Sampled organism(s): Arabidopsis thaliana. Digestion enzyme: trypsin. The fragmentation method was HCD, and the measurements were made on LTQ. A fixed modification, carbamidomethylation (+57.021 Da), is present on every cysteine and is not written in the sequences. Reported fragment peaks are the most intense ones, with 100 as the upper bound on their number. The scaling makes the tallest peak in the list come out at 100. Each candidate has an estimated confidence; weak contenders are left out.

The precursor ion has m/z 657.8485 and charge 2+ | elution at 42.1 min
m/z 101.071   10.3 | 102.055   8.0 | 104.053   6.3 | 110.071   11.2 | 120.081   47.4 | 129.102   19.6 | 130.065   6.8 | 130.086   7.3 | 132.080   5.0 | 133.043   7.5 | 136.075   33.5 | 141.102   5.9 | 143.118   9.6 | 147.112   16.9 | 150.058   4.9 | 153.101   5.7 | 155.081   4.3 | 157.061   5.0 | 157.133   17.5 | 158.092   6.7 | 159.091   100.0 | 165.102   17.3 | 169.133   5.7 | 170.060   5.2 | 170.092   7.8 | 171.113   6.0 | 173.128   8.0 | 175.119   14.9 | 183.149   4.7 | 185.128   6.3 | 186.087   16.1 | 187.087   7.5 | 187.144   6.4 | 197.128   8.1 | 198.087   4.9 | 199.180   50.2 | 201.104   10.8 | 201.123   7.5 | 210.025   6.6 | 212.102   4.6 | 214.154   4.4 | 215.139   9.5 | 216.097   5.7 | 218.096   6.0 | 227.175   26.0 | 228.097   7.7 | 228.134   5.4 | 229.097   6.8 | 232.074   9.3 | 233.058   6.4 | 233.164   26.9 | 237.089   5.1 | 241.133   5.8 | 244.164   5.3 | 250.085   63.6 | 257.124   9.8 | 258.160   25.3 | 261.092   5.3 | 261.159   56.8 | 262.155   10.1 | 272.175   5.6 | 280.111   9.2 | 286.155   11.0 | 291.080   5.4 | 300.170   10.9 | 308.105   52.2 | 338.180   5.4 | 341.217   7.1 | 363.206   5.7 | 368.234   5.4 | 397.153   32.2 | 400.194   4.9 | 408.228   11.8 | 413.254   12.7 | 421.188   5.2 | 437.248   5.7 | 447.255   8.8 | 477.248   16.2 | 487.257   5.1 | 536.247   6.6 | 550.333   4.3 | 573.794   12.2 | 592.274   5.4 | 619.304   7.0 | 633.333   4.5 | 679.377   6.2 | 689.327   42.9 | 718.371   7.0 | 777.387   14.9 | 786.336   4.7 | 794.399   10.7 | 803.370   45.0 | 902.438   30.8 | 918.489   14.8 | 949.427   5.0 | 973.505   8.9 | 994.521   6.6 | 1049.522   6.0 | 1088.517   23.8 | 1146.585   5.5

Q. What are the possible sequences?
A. ILWVNPDCGLK, 99%

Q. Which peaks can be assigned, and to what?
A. 129.102 is y1-H2O | 130.086 is y1-NH3 | 133.043 is imm C(cam) | 147.112 is y1 | 159.091 is imm W | 199.180 is a2 | 227.175 is b2 | 400.194 is internal WVN | 413.254 is b3 | 477.248 is y4 | 536.247 is y9-NH3++ | 592.274 is y5 | 689.327 is y6 | 786.336 is y7-NH3 | 803.370 is y7 | 902.438 is y8 | 1088.517 is y9

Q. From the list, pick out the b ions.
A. b2 and b3.

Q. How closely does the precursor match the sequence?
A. The theoretical m/z is 657.8474, which gives an error of +1.7 ppm.

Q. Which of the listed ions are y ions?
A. y1, y4, y5, y6, y7, y8 and y9.